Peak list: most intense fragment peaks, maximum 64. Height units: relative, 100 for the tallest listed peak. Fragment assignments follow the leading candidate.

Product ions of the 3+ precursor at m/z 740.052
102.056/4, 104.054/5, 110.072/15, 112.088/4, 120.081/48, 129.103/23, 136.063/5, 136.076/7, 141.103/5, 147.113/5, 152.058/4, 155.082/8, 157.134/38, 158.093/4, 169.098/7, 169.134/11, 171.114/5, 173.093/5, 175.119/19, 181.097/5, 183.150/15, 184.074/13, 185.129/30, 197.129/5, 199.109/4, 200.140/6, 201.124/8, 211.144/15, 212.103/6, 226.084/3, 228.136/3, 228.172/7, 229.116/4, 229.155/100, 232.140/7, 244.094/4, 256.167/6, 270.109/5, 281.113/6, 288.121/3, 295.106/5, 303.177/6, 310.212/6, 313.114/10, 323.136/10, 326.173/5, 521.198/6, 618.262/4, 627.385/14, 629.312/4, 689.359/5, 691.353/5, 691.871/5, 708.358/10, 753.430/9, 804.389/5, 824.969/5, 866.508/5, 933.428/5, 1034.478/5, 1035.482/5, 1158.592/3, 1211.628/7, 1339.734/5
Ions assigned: none
Interpretation: no reliable match
Observed mass: 2217.134 Da

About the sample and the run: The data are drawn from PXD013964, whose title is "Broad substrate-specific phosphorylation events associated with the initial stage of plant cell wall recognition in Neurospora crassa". The analysed material came from Neurospora crassa. Sample conditions: strain: FGSC 2489; genotype: wild type; medium: Vogel's salts, pre-grown on 2% sucrose; treatment: D-xylose; dose: 2 mM; time: 2 minute; extract: IMAC phosphopeptide enrichment. The experiment used Q Exactive as its mass spectrometer.